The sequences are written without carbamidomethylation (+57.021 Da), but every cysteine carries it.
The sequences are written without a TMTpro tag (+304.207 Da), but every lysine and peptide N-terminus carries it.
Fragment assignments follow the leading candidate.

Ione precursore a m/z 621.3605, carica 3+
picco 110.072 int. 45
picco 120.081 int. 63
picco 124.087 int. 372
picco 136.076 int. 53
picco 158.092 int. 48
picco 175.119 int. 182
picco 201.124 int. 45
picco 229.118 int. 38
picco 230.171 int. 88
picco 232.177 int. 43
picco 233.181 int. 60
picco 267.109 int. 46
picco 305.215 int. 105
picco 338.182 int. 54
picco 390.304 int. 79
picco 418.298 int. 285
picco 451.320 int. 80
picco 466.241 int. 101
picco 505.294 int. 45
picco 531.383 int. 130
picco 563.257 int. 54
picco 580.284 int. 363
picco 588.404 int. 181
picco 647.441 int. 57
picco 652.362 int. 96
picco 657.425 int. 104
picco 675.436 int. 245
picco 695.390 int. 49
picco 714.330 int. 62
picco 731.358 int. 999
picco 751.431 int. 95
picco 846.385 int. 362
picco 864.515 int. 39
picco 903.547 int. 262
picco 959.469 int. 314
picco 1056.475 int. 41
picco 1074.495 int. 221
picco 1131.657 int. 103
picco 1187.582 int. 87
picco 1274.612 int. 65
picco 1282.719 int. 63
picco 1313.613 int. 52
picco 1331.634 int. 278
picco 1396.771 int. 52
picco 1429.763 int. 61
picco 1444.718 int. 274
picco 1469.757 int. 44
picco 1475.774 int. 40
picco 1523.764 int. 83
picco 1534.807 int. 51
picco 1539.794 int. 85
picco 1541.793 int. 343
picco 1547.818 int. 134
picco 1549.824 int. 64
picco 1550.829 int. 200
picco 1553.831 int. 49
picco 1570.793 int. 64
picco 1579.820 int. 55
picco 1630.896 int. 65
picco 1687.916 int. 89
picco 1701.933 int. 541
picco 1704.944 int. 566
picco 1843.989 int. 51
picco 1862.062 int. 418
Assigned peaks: 451.320 y1, 695.390 y3, 505.294 b2, 652.362 b3, 751.431 b4, 864.515 b5, 1282.719 b8, 1862.062 p, 120.081 imm F, 305.215 intact tag
Putative IDs: {"AEFVIFRDEK": "good"}
Molecular formula: C74[13C]14H138N16[15N]4O23 | Mass error: +0.1 ppm | Explained intensity: 11% | Backbone bonds with an ion: 7 of 9 | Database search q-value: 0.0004 | From protein: Tyrosine--tRNA ligase (YARS, A0A9F2WKI5) | Protein's organism: Python bivittatus | Residues the ladder does not order: A1-E2, F6-R7

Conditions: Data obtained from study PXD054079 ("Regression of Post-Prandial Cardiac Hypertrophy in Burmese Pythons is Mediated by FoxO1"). In terms of species, the sample is from Python bivittatus. Sample conditions: material: heart ventricle tissue; mixed: pooled feeding timepoints (TMT multiplex). The protein sample was treated with trypsin for digestion. The data come from Q Exactive HF-X. Fragment m/z values are singly charged equivalents where a charge could be assigned, and as recorded otherwise.